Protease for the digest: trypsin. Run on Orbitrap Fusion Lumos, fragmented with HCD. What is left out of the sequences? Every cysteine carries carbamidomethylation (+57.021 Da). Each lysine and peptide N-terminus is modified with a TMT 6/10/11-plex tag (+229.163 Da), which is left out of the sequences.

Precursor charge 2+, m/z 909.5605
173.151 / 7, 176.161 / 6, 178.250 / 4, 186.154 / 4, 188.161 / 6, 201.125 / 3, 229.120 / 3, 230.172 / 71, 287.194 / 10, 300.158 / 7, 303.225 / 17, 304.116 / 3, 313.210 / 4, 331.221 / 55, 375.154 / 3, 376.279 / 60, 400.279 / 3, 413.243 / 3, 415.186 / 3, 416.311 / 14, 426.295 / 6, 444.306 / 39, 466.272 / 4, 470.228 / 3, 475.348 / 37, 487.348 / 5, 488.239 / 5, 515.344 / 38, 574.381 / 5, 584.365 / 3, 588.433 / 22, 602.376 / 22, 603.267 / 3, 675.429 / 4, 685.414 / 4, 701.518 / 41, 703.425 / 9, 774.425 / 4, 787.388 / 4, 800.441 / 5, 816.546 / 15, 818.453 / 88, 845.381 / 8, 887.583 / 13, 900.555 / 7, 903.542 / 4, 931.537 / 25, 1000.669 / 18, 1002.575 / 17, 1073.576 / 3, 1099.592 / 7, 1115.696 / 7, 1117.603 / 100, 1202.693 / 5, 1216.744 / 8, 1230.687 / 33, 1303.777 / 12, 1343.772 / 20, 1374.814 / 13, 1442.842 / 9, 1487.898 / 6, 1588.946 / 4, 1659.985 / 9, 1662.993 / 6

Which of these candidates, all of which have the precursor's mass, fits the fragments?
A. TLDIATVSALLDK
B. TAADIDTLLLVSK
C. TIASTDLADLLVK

Choice C, TIASTDLADLLVK. The matched b and y ions number 6 for A, 4 for B and 24 for C.

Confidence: very high
Assigned peaks: 376.279 = y1, 475.348 = y2, 588.433 = y3, 701.518 = y4, 816.546 = y5, 887.583 = y6, 1000.669 = y7, 1115.696 = y8, 1216.744 = y9, 1303.777 = y10, 1374.814 = y11, 1487.898 = y12, 331.221 = b1, 444.306 = b2, 515.344 = b3, 602.376 = b4, 703.425 = b5, 818.453 = b6, 931.537 = b7, 1002.575 = b8, 1117.603 = b9, 1230.687 = b10, 1343.772 = b11, 1442.842 = b12, 426.295 = b2-H2O, 584.365 = b4-H2O, 685.414 = b5-H2O, 800.441 = b6-H2O, 1099.592 = b9-H2O, 303.225 = a1, 416.311 = a2, 487.348 = a3, 574.381 = a4, 675.429 = a5, 903.542 = a7, 1202.693 = a10, 900.555 = precursor-H2O++, 201.125 = int. DL-CO, 229.120 = int. DL, 300.158 = int. DLA, 304.116 = int. STD, 375.154 = int. ASTD, 413.243 = int. LADL, 415.186 = int. DLAD, 230.172 = cleaved tag